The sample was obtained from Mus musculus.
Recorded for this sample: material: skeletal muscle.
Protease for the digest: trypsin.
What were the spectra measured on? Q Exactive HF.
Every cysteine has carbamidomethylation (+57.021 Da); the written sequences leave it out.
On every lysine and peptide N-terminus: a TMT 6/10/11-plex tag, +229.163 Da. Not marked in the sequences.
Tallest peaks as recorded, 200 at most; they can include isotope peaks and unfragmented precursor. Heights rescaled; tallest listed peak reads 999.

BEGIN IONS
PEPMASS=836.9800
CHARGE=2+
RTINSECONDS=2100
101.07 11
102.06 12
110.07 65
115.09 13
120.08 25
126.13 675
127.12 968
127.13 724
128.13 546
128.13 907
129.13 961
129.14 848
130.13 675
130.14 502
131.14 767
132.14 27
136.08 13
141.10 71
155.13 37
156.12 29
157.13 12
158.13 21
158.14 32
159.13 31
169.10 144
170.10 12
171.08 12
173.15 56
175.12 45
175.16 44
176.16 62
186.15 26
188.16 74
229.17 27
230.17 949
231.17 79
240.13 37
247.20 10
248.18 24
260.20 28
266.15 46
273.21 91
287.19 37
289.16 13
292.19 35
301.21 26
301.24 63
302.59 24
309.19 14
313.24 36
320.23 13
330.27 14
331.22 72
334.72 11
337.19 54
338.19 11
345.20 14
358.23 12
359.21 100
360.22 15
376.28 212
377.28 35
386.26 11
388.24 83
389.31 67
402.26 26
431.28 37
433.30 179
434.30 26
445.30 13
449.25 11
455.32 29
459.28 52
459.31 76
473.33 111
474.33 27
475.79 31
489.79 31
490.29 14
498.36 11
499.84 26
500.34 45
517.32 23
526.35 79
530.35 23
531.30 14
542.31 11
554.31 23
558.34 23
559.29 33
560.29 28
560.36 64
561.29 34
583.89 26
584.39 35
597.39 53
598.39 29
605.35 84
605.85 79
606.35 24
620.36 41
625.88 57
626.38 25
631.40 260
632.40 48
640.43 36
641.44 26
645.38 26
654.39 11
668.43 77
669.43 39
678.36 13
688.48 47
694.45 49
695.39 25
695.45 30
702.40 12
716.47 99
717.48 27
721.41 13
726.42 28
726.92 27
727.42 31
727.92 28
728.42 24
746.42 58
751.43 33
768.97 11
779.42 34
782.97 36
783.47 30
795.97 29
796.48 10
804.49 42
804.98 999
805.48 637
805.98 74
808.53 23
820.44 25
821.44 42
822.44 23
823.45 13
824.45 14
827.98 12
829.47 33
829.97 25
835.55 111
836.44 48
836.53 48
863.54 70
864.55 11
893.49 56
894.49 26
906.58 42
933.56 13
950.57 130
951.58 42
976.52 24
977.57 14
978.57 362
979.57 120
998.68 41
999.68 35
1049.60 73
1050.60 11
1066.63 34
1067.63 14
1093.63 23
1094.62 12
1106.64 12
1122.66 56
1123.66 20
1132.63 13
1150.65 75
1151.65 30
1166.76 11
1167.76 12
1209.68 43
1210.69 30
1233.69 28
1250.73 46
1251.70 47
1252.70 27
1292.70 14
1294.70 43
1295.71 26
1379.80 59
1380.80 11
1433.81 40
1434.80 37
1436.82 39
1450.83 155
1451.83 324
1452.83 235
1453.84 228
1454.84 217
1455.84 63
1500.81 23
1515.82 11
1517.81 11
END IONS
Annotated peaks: 376.28 (y1 +K), 695.39 (y4 +ATM(+15.99)), 359.21 (b1 +E), 716.47 (b2 +K), 863.54 (b3 +F), 978.57 (b4 +D), 489.79 (b4++), 1049.60 (b5 +A), 1150.65 (b6 +T), 459.31 (y2-CH4SO), 560.36 (y3-CH4SO), 606.35 (y3-H2O), 631.40 (y4-CH4SO), 678.36 (y4-NH3), 746.42 (y5-CH4SO), 893.49 (y6-CH4SO), 1233.69 (b7-CH4SO), 331.22 (a1), 688.48 (a2), 950.57 (a4), 1122.66 (a6), 804.98 (prec-CH4SO++), 827.98 (prec-H2O++), 102.06 (E immonium), 120.08 (F immonium), 230.17 (intact tag), 126.13 (reporter ion), 127.12 (reporter ion), 127.13 (reporter ion), 128.13 (reporter ion), 128.13 (reporter ion), 129.13 (reporter ion), 129.14 (reporter ion), 130.13 (reporter ion), 130.14 (reporter ion), 131.14 (reporter ion), 132.14 (reporter ion M+1), 231.17 (intact tag M+1), 360.22 (b1 M+1), 377.28 (y1 M+1), 490.29 (b4++ M+1), 632.40 (y4-CH4SO M+1), 717.48 (b2 M+1), 805.48 (prec-CH4SO++ M+1), 805.98 (prec-CH4SO++ M+2), 864.55 (b3 M+1), 894.49 (y6-CH4SO M+1), 951.58 (a4 M+1), 979.57 (b4 M+1), 1050.60 (b5 M+1), 1123.66 (a6 M+1), 1151.65 (b6 M+1)
Sequence: EKFDATM(+15.99)K, probability 90%
Modifications: oxidation on M7
Calculated mass: 1671.9474 Da
Precursor error: -1.2 ppm
Bond coverage: 7 of 7
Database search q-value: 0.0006
Protein: Carnitine O-palmitoyltransferase 2, mitochondrial (Cpt2, P52825)
Residues: 432-439
Taxon: Mus musculus
Observed mass: 1671.945 Da